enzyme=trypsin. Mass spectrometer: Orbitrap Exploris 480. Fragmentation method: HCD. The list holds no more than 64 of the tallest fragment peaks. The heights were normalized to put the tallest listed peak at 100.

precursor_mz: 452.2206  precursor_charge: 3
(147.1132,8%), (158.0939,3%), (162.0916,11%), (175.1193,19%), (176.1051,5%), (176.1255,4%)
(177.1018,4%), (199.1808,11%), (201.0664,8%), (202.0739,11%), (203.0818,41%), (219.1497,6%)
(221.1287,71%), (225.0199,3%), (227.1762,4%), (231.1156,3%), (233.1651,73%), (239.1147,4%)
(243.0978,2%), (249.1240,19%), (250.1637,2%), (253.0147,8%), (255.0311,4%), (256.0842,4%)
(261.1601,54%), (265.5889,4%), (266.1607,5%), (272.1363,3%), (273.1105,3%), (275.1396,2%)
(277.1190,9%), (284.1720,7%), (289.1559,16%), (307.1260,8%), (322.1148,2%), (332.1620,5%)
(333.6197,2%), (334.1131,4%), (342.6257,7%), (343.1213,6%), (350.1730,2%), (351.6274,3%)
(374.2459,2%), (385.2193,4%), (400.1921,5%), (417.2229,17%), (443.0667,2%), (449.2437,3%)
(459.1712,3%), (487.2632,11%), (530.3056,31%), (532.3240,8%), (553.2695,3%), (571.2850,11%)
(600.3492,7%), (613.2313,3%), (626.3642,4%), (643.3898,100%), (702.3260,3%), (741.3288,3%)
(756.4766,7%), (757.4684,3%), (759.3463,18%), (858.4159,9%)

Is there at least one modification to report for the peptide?
No modifications to list.

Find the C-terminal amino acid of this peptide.
Lysine [K].

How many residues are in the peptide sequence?
It has 12 residues.

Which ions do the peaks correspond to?
147.11 -> y1, 221.13 -> a2, 231.12 -> b2-H2O, 249.12 -> b2, 266.16 -> y2-H2O, 284.17 -> y2, 332.16 -> b3-H2O, 350.17 -> b3, 385.22 -> y3, 553.27 -> y5-H2O, 571.29 -> y5, 702.33 -> y6, 759.35 -> y7, 858.42 -> y8

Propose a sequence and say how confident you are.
{"TFTFVGMGETHK": 0.99}
Another precursor seems to contribute: FILIQNR, charge 2, m/z 452.27; its peaks: 175.12 -> y1, 261.16 -> b2, 374.25 -> b3, 417.22 -> y3, 530.31 -> y4, 643.39 -> y5, 756.48 -> y6